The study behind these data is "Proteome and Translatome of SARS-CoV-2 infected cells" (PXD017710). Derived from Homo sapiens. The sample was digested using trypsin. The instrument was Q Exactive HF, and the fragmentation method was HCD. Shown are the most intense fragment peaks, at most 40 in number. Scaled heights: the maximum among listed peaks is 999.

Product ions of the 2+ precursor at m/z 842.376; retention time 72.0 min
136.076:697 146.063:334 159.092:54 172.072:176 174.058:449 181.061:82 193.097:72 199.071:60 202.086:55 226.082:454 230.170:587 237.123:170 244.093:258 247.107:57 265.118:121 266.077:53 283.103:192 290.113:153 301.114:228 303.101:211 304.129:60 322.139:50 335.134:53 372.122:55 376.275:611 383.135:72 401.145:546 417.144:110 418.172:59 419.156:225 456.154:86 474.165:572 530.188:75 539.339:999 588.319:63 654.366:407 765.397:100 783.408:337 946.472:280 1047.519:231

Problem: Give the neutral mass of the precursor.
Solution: 1682.737 Da; that is (m/z − 1.00728) times 2.

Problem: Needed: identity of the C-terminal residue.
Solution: Lysine [K].

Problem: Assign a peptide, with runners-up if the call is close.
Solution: (ac)-MENGYTYEDYK(tmt)
Conf.: 99%

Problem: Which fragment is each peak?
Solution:
m/z 136.076: imm. Y
m/z 146.063: a1
m/z 172.072: internal NG
m/z 174.058: b1
m/z 226.082: internal EN-H2O
m/z 230.170: tag ion
m/z 237.123: internal YT-CO
m/z 244.093: internal EN
m/z 247.107: internal YT-H2O
m/z 265.118: internal YT
m/z 283.103: internal ENG-H2O
m/z 301.114: internal ENG
m/z 303.101: b2
m/z 304.129: internal GYT-H2O
m/z 322.139: internal GYT
m/z 335.134: internal NGY
m/z 376.275: y1
m/z 417.144: b3
m/z 456.154: b4-H2O
m/z 474.165: b4
m/z 539.339: y2
m/z 654.366: y3
m/z 765.397: y4-H2O
m/z 783.408: y4
m/z 946.472: y5
m/z 1047.519: y6

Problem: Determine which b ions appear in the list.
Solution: b1, b2, b3 and b4.

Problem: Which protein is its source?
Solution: Purine nucleoside phosphorylase (PNP, P00491), residues 1 to 11.

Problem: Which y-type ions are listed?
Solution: y1, y2, y3, y4, y5 and y6.

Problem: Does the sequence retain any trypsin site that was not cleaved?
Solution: None present.